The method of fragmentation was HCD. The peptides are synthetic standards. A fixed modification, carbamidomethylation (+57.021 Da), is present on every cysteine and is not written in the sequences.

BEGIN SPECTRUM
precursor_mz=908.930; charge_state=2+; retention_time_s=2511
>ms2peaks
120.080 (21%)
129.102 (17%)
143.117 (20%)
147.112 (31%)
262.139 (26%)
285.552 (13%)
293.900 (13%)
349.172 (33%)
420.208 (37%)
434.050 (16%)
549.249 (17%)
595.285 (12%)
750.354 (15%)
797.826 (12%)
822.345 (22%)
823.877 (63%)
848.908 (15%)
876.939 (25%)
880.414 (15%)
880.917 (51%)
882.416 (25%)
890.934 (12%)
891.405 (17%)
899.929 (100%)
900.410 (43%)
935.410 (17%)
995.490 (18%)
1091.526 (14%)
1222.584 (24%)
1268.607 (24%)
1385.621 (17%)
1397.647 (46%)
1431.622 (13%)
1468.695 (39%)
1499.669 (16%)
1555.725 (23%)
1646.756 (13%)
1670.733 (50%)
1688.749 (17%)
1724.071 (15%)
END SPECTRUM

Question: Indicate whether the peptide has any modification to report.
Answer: No, nothing to report.

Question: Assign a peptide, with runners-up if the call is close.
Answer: GIFNYMRLGSEEASDK, probability 0.99

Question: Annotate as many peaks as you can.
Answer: 147.112 (y1), 262.139 (y2), 349.172 (y3), 420.208 (y4), 549.249 (y5), 822.345 (y8), 1091.526 (y10), 1222.584 (y11), 1385.621 (y12), 1499.669 (y13), 750.354 (y13 2+), 1646.756 (y14), 823.877 (y14 2+), 880.414 (y15 2+), 595.285 (b5), 882.416 (b7), 1268.607 (b11), 1397.647 (b12), 1468.695 (b13), 1555.725 (b14), 1670.733 (b15), 129.102 (y1-H2O), 143.117 (a2), 899.929 (precursor-H2O 2+), 900.410 (precursor-NH3 2+), 120.080 (imm(F))

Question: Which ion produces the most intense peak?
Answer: The peak at m/z 899.929 is the ion precursor-H2O 2+, which here means the whole peptide after loss of water.

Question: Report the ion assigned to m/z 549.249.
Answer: The peak at m/z 549.249 is the ion y5, which here means the last 5 residues (EASDK), charge 1+.

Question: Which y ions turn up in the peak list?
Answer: y1, y2, y3, y4, y5, y8, y10, y11, y12, y13, y14 and y15.

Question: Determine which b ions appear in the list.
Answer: b5, b7, b11, b12, b13, b14 and b15.